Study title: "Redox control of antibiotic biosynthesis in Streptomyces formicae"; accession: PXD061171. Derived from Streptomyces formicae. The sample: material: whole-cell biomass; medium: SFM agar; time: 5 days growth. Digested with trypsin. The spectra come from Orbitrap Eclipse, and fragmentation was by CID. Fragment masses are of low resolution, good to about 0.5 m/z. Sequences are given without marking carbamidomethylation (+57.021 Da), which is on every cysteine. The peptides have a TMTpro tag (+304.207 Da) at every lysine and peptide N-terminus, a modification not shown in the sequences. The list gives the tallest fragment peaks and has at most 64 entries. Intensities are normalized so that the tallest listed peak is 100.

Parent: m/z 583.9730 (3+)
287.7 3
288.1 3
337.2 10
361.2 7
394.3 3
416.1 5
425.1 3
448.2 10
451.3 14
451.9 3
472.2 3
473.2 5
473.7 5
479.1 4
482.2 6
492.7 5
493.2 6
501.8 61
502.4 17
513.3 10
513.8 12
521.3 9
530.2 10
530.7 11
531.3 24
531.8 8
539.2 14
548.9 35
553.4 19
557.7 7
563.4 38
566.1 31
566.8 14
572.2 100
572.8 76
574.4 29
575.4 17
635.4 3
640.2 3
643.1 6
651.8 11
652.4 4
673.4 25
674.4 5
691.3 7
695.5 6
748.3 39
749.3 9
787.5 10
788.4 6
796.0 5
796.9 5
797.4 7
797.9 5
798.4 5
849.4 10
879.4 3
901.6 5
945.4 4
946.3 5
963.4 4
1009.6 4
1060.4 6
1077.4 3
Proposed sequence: VVAVNNTGNESGER - 99%
PTMs: only the fixed ones; Molecular formula: C65[13C]7H121N21[15N]2O27; Theoretical neutral mass: 1748.8978 Da; Error: -0.3 ppm; Backbone bonds with an ion: 8 of 13; From protein: Serine protease (KY5_5120, A0A291QF06); Protein positions: 214-227; Species: Streptomyces formicae; Observed mass: 1748.897 Da; Residues the ladder does not order: V1-A3, N9-E10, G12-R14
Labelled peaks: b4++ or y6-H2O++ 337.2; y3 361.2; y8++ 425.1; y4 448.2; b6++ 451.3; y9++ 482.2; b7++ 501.8; b8-H2O++ 521.3; b8++ or y10-H2O++ 530.2; y10++ 539.2; b3 574.4; b10++ 651.8; b4 673.4; b4 13C 674.4; y6 691.3; b11++ 695.5; y7 748.3; y7 13C 749.3; b5 787.5; y8 849.4; b6 901.6; y9-H2O 945.4; y9 963.4; y10-NH3 1060.4; y10 1077.4